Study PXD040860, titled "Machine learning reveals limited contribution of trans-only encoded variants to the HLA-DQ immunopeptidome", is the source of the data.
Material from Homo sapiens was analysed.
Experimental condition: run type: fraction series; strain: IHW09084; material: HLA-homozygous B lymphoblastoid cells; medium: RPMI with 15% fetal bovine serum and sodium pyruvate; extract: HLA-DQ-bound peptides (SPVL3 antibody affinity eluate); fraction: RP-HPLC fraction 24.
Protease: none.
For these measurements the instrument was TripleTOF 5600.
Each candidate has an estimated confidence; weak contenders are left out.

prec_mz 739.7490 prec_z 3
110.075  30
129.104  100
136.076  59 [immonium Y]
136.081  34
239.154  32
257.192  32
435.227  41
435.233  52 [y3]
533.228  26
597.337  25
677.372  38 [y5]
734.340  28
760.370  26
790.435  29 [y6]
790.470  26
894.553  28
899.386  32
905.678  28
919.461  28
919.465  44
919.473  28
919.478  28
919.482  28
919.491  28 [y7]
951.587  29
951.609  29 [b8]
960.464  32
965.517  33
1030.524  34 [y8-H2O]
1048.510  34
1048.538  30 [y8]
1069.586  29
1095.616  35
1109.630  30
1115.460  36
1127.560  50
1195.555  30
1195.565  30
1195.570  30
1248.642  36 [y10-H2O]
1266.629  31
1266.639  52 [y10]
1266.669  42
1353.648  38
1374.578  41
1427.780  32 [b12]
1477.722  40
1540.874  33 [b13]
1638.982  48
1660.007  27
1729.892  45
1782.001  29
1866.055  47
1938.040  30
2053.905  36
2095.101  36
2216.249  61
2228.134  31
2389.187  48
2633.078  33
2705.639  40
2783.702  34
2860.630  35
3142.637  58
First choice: KPKKENIIAFEEIIEPYR
ID confidence: 90%
PTMs: none | Molecular formula: C103H165N25O29 | Precursor error: +2.1 ppm | Share of listed intensity explained: 19% | Bonds covered: 6 of 17 | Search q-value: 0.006 | Source protein: Solute carrier family 12 member 2 (SLC12A2, P55011) | Residues whose order the peaks leave open: K1-I8, A9-F10, I14-E15, P16-R18